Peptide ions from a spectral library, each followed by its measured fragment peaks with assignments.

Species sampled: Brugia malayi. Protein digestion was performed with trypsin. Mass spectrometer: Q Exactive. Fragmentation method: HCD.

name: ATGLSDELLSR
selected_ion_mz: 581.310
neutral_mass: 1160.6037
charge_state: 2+
productMz: [100.076, 101.071, 102.055, 110.060, 110.072, 112.087, 115.087, 116.071, 120.081, 127.087, 129.066, 129.102, 130.065, 130.087, 136.076, 141.066, 141.102, 143.118, 145.097, 147.113, 155.082, 157.061, 158.093, 159.077, 159.092, 167.082, 169.097, 169.134, 171.113, 173.092, 173.129, 174.088, 175.086, 175.119, 183.113, 197.128, 199.180, 201.124, 202.082, 203.066, 212.103, 215.139, 217.082, 226.155, 228.134, 230.114, 243.134, 245.077, 245.124, 254.150, 262.151, 315.166, 315.203, 332.109, 375.235, 488.320, 572.304, 601.352, 617.362, 732.388, 819.421, 908.523, 932.509, 989.527]
abundance: [0.319, 0.079, 0.151, 0.151, 0.347, 0.077, 0.083, 0.075, 0.355, 0.226, 0.091, 0.287, 0.078, 0.102, 0.208, 0.111, 0.095, 0.394, 0.329, 0.125, 0.406, 0.136, 0.148, 0.094, 0.101, 0.082, 0.082, 0.077, 0.094, 0.224, 0.147, 0.070, 0.093, 0.410, 0.089, 0.078, 0.090, 0.168, 0.077, 0.211, 0.621, 0.182, 0.079, 0.123, 0.117, 0.085, 0.193, 0.137, 0.130, 0.088, 0.217, 0.109, 0.162, 0.231, 0.119, 0.234, 0.105, 0.073, 0.351, 0.238, 1.000, 0.073, 0.079, 0.489]
label: [null, null, "Imm-E", null, null, "Imm-R-NH3", null, null, null, null, null, null, null, null, null, "internal TG-H2O", null, "internal GL-CO", "a2", null, "b2-H2O", null, "y1-NH3", "internal TG", null, null, null, null, "internal GL", "b2", "internal LS-CO", null, null, "y1", "internal LS-H2O", null, null, "internal LS", null, "internal SD", "b3-H2O", "internal EL-CO", "internal DE-CO", null, null, "b3", "internal EL", "internal DE", "y2-NH3", null, "y2", null, null, "internal SDE", "y3", "y4", "p-H2O++", null, "y5", "y6", "y7", null, "y8", "y9"]
Reliability: confident

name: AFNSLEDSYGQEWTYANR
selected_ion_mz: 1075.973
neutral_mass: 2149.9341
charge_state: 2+
productMz: [101.071, 112.087, 120.081, 129.065, 130.065, 136.075, 155.117, 156.076, 157.060, 158.092, 159.091, 173.128, 174.087, 175.118, 184.071, 186.087, 191.117, 201.123, 202.081, 219.112, 223.107, 237.122, 255.108, 259.179, 262.117, 270.144, 272.135, 287.173, 288.133, 289.161, 297.155, 304.128, 314.097, 315.164, 331.139, 333.155, 349.148, 360.198, 375.165, 401.217, 402.176, 417.212, 420.186, 427.180, 470.238, 488.248, 505.274, 515.262, 523.260, 533.270, 624.307, 662.312, 810.385, 939.430, 1067.477, 1067.959, 1124.508, 1287.570, 1288.571, 1374.599, 1489.626, 1618.670, 1619.674, 1620.655]
abundance: [0.065, 0.074, 1.000, 0.055, 0.100, 0.287, 0.056, 0.076, 0.086, 0.089, 0.076, 0.174, 0.091, 0.291, 0.148, 0.127, 0.619, 0.097, 0.220, 0.334, 0.068, 0.116, 0.080, 0.150, 0.178, 0.093, 0.134, 0.075, 0.067, 0.171, 0.113, 0.059, 0.062, 0.105, 0.116, 0.087, 0.097, 0.400, 0.081, 0.079, 0.152, 0.063, 0.105, 0.058, 0.057, 0.065, 0.058, 0.079, 0.383, 0.066, 0.431, 0.056, 0.340, 0.214, 0.112, 0.068, 0.414, 0.129, 0.135, 0.176, 0.172, 0.131, 0.145, 0.061]
label: ["Imm-Q", "Imm-R-NH3", "Imm-F", null, null, "Imm-Y", null, null, null, "y1-NH3", "Imm-W", "internal SL-CO", "internal NS-CO", "y1", "internal NS-H2O", "internal GQ", "a2", "internal SL", "internal NS", "b2", null, null, null, null, "internal FN", null, "y2-NH3", null, "internal WT", "y2", "internal NSL-H2O", null, null, "internal NSL", "internal FNS-H2O", "b3", "internal FNS", "y3", null, null, "b4-H2O", null, "b4", null, null, null, "a5", "b5-H2O", "y4", "b5", "y5", "b6", "y6", "y7", "y8", null, "y9", "y10", "y10 13C", "y11", "y12", "y13", "y13 13C", null]
Reliability: confident